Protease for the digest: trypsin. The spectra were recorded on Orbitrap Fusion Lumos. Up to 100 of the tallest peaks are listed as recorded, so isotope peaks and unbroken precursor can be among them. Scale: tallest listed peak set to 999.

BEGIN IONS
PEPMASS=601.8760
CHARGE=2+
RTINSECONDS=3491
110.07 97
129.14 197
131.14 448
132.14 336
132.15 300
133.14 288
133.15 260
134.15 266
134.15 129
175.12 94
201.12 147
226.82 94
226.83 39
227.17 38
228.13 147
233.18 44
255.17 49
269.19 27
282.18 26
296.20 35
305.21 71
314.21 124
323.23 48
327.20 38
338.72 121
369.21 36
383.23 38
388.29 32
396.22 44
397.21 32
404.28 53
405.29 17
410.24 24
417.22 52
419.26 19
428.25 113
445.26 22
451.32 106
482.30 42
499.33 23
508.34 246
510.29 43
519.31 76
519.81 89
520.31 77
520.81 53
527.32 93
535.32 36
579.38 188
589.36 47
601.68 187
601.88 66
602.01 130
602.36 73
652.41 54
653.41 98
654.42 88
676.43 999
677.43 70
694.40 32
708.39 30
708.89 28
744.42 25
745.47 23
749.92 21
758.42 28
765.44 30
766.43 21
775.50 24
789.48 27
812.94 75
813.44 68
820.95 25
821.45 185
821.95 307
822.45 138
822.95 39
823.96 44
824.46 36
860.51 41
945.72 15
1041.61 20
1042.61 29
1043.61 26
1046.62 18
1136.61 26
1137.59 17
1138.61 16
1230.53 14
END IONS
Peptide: SLLNVPAGK(tmtpro) - 99%
Mods: a TMTpro tag on K9
Theoretical neutral mass: 1201.7355 Da
Precursor error: +1.6 ppm
Intensity explained: 59%
Bond coverage: 7 of 8
Neutral mass: 1201.737 Da
Peak identities: 129.14 = tag reporter, 131.14 = tag reporter, 132.14 = tag reporter, 132.15 = tag reporter, 133.14 = tag reporter, 133.15 = tag reporter, 134.15 = tag reporter, 134.15 = tag reporter, 201.12 = b2, 227.17 = internal LL, 228.13 = internal LN, 296.20 = b3-H2O, 305.21 = whole tag, 314.21 = b3, 327.20 = internal LNV, 338.72 = y4++, 410.24 = b4-H2O, 428.25 = b4, 451.32 = y1, 499.33 = a5, 508.34 = y2, 510.29 = b5-NH3, 527.32 = b5, 579.38 = y3, 676.43 = y4, 677.43 = y4 M+1, 775.50 = y5